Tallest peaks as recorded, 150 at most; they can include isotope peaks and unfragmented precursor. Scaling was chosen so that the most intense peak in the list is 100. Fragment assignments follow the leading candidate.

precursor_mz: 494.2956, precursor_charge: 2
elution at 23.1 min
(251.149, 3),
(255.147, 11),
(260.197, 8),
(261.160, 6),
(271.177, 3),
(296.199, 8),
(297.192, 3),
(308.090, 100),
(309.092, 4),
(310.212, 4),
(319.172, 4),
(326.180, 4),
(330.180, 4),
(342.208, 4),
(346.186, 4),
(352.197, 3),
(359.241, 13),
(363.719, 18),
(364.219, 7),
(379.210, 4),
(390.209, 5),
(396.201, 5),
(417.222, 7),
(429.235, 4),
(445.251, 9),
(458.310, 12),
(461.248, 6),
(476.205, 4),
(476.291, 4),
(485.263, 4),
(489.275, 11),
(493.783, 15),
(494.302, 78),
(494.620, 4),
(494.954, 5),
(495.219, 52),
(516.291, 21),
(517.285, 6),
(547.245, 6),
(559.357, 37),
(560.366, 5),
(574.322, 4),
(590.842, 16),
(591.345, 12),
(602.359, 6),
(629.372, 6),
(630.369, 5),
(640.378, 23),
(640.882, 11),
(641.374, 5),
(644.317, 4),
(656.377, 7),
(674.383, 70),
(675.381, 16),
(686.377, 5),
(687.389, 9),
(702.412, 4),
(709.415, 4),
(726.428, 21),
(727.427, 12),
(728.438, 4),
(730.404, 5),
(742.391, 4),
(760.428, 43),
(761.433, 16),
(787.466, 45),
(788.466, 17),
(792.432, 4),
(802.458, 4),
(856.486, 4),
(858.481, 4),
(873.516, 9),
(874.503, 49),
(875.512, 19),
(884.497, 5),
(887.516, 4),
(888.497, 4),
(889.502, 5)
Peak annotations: {"359.24": "y3+", "458.31": "y4+", "559.36": "y5+", "674.38": "y6+", "787.47": "y7+", "874.50": "y8+", "429.24": "b4+", "271.18": "y2-NH3+", "656.38": "y6-H2O+", "856.49": "y8-H2O+", "296.20": "b3-H2O+", "675.38": "y6+ isotope", "788.47": "y7+ isotope", "875.51": "y8+ isotope"}
Candidate peptides: {"ISIDTVALR": "very strong, 99%"}
Mods: none | Calculated monoisotopic mass: 986.5760 Da | Precursor mass error: +0.6 ppm | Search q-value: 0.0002 | Precursor neutral mass: 986.577 Da | Order taken from the database: A7-R9

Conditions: Peptides were produced with trypsin as the protease. Fragment spectra were generated by HCD and measured on Orbitrap Exploris 480.